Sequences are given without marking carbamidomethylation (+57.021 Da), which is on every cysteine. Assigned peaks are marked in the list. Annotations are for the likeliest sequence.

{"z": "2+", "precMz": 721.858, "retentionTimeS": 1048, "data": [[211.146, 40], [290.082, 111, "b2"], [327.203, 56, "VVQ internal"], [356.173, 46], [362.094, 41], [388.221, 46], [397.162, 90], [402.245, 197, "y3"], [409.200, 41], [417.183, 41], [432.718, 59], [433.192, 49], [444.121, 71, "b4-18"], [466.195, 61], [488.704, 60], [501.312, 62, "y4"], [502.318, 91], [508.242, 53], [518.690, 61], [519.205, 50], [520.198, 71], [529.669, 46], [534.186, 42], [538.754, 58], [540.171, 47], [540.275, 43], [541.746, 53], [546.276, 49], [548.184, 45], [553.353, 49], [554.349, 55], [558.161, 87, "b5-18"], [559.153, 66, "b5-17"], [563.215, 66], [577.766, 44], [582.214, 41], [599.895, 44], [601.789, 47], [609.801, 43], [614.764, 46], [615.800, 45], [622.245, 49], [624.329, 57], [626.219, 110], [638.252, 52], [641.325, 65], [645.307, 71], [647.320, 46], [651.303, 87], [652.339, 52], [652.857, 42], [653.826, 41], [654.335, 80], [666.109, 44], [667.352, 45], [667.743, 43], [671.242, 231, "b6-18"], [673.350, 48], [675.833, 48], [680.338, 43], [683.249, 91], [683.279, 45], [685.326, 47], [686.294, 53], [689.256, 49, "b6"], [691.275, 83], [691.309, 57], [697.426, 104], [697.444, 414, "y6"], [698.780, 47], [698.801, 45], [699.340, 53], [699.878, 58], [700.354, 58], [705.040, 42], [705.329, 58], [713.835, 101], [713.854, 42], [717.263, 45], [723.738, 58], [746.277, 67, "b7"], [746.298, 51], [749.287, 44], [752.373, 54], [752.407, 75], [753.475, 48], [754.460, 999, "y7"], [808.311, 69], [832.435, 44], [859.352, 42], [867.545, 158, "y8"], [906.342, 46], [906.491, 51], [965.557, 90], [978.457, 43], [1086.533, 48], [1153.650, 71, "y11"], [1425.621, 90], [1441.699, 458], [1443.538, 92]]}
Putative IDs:
- ECGDNLGPVVVQR - 99%
Modifications: only the fixed ones
Calculated mass: 1441.6984 Da
Explained intensity: 34%
Cleavages seen: 6 of 12
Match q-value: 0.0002
Precursor neutral mass: 1441.701 Da

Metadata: The peptides come from proteins digested with trypsin. Note that the instrument was timsTOF Pro.